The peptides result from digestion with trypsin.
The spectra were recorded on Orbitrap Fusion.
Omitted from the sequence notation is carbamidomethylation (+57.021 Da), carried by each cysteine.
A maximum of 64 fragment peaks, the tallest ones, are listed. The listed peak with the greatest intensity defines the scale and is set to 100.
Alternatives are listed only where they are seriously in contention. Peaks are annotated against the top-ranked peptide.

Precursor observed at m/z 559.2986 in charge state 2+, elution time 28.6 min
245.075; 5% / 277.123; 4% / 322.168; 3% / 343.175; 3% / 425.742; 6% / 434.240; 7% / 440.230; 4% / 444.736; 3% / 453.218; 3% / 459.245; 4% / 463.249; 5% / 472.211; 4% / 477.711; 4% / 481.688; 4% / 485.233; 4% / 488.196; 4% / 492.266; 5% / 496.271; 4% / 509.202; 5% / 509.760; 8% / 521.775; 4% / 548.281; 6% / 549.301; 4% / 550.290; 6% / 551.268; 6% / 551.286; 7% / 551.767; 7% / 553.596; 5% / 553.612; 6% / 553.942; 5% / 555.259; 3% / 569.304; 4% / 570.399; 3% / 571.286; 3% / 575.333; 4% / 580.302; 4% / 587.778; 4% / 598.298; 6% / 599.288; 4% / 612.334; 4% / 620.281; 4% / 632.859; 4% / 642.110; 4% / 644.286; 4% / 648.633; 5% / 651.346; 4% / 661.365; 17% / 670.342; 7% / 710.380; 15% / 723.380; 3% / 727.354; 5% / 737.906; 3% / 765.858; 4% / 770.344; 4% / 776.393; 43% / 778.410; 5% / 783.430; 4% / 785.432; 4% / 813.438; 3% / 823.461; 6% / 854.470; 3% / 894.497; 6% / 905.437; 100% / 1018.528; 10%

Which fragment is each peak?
{"434.240": "y4", "548.281": "y5 +N", "661.365": "y6 +L", "776.393": "y7 +D", "905.437": "y8 +E", "453.218": "y8++", "1018.528": "y9 +L", "509.760": "y9++", "783.430": "b7", "550.290": "precursor-H2O++", "245.075": "internal ED"}

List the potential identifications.
VLEDLNVGMK
Assignment confidence: 0.99

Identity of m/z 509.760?
At m/z 509.760 the ion is y9++, which denotes the last 9 residues (LEDLNVGMK), charge 2+.

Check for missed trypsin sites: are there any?
No, none.